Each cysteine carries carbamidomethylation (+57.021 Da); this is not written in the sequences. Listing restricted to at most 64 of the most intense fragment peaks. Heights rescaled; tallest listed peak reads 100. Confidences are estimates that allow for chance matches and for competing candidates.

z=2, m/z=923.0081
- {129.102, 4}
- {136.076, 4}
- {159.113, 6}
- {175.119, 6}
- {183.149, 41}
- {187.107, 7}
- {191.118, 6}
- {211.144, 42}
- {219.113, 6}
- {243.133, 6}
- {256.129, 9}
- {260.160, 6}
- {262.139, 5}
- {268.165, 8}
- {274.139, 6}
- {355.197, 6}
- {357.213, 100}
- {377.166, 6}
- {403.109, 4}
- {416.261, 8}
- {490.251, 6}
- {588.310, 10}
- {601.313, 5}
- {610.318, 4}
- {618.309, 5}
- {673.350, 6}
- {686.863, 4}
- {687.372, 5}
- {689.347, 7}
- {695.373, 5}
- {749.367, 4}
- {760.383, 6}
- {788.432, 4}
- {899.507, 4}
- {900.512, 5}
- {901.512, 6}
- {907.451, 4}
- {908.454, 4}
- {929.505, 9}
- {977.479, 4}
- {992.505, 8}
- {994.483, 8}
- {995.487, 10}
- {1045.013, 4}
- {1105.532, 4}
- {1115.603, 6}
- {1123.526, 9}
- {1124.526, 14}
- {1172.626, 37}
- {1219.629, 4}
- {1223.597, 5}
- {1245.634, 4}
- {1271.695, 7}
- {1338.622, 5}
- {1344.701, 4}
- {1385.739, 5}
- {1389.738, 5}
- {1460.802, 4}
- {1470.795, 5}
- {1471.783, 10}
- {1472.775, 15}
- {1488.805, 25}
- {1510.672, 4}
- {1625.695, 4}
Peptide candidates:
1. VLNGLKETYNSLGVPIGA (prob. 60%)
2. other (prob. 40%)
Measured neutral mass: 1844.002 Da
Assigned peaks:
- {129.102, 4} (?)
- {136.076, 4} (Y immonium)
- {159.113, 6} (?)
- {175.119, 6} (?)
- {183.149, 41} (?)
- {187.107, 7} (?)
- {191.118, 6} (?)
- {211.144, 42} (?)
- {219.113, 6} (?)
- {243.133, 6} (?)
- {256.129, 9} (?)
- {260.160, 6} (y3)
- {262.139, 5} (?)
- {268.165, 8} (PIG internal)
- {274.139, 6} (?)
- {355.197, 6} (?)
- {357.213, 100} (y4)
- {377.166, 6} (?)
- {403.109, 4} (?)
- {416.261, 8} (?)
- {490.251, 6} (?)
- {588.310, 10} (?)
- {601.313, 5} (b11-H2O++)
- {610.318, 4} (b11++)
- {618.309, 5} (?)
- {673.350, 6} (?)
- {686.863, 4} (b13-NH3++)
- {687.372, 5} (?)
- {689.347, 7} (?)
- {695.373, 5} (b13++)
- {749.367, 4} (?)
- {760.383, 6} (?)
- {788.432, 4} (?)
- {899.507, 4} (?)
- {900.512, 5} (?)
- {901.512, 6} (?)
- {907.451, 4} (?)
- {908.454, 4} (?)
- {929.505, 9} (?)
- {977.479, 4} (?)
- {992.505, 8} (?)
- {994.483, 8} (?)
- {995.487, 10} (?)
- {1045.013, 4} (?)
- {1105.532, 4} (?)
- {1115.603, 6} (?)
- {1123.526, 9} (?)
- {1124.526, 14} (?)
- {1172.626, 37} (?)
- {1219.629, 4} (b11)
- {1223.597, 5} (?)
- {1245.634, 4} (?)
- {1271.695, 7} (?)
- {1338.622, 5} (?)
- {1344.701, 4} (?)
- {1385.739, 5} (?)
- {1389.738, 5} (b13)
- {1460.802, 4} (a14)
- {1470.795, 5} (b14-H2O)
- {1471.783, 10} (b14-NH3)
- {1472.775, 15} (b14-NH3 isotope)
- {1488.805, 25} (b14)
- {1510.672, 4} (?)
- {1625.695, 4} (?)

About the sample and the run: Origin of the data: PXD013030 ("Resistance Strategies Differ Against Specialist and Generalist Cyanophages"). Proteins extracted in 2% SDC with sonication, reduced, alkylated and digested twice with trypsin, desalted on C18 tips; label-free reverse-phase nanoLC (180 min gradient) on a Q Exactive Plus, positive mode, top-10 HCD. Recorded for this sample: organism: Synechococcus; treatment: uninfected. The protein sample was treated with trypsin for digestion. The peptide ions were fragmented by HCD.